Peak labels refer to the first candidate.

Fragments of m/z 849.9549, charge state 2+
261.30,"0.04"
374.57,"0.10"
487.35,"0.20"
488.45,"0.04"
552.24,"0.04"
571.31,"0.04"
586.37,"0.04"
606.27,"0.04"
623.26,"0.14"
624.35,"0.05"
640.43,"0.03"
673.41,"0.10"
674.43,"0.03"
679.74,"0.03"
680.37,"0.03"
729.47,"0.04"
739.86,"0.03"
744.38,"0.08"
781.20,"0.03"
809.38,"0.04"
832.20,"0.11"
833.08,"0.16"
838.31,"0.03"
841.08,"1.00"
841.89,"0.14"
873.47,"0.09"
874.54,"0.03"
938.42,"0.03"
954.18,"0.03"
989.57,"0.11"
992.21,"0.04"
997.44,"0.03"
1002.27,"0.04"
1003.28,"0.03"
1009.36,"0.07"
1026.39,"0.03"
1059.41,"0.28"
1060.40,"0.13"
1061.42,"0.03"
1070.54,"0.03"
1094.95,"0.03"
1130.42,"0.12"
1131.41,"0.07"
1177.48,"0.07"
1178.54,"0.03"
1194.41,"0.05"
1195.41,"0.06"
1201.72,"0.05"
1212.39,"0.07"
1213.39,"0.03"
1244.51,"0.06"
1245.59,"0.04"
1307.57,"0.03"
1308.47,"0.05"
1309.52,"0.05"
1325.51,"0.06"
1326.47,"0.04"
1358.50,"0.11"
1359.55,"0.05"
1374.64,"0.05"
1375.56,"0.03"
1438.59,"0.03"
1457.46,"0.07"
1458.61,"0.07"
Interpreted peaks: 841.08 = precursor-H2O++ | 1059.41 = y_10 | 487.35 = y_4 | 623.26 = b_6-NH3 | 1060.40 = y_10 M+1 | 1130.42 = y_11 | 1358.50 = y_13 | 673.41 = y_6 | 873.47 = y_8 | 744.38 = y_7 | 1212.39 = b_12 | 1009.36 = b_10-NH3 | 1131.41 = y_11 M+1 | 1244.51 = y_12 | 1325.51 = b_13 | 1195.41 = b_12-NH3 | 1308.47 = b_13-NH3 | 1194.41 = b_12-H2O | 1359.55 = y_13 M+1 | 624.35 = b_6-NH3 M+1 | 1309.52 = b_13-NH3 M+1 | 1002.27 = y_9 | 488.45 = y_4 M+1 | 1326.47 = b_13 M+1 | 729.47 = y_14++ | 552.24 = b_5-NH3 | 586.37 = y_5 | 1245.59 = y_12 M+1 | 809.38 = b_8-NH3 | 1438.59 = b_14 | 938.42 = b_9-NH3 | 1003.28 = y_9 M+1 | 874.54 = y_8 M+1 | 1307.57 = b_13-H2O | 1026.39 = b_10 | 1213.39 = b_12 M+1 | 679.74 = y_13++ | 674.43 = y_6 M+1
Peptide call: QIVNNAGEEASVIINK - confident
Formula: C72H123N21O26
Source protein: Chaperonin GroEL (A0A7S5LJV6)
Location: 453-468

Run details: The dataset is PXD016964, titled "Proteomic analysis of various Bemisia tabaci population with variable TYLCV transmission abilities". Material from Bemisia tabaci was analysed. Recorded for this sample: material: whole adult insects; medium: cotton seedlings. The digest was prepared with trypsin. Acquisition instrument: LTQ Orbitrap Velos. Low-resolution MS/MS; allow 0.5 m/z on fragment masses.